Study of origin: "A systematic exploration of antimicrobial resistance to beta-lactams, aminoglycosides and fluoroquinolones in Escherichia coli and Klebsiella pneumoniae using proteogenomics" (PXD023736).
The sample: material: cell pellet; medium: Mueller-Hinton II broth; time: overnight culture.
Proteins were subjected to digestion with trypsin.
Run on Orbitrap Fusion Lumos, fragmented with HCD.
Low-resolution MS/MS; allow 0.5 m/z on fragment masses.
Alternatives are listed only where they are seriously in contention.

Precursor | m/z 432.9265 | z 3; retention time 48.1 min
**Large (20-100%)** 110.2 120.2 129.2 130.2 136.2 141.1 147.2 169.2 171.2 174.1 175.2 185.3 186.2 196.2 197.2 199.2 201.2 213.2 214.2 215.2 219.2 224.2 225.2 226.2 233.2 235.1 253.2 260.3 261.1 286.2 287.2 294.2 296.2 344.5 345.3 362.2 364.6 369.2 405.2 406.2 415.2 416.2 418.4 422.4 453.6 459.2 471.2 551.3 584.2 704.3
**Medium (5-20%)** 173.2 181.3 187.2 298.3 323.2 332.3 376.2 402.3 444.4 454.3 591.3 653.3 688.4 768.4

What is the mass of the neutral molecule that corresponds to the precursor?
A neutral mass of 1295.758 Da follows from (m/z − 1.00728) × 3.

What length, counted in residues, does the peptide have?
11 residues long.

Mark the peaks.
y1 +K = 147.2 | y2 +L = 260.3 | y4 +AI = 444.4 | y5 +F = 591.3 | y5^2 = 296.2 | y6^2 +H = 364.6 | y7^2 +D = 422.4 | y1-H2O = 129.2 | b2-H2O = 224.2 | b3-H2O = 323.2 | imm. H = 110.2 | imm. F = 120.2

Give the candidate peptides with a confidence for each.
QLVIDHFAILK
Confidence: very high, 99%

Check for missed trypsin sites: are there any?
None present.

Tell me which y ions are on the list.
y1, y2, y4, y5, y6 and y7.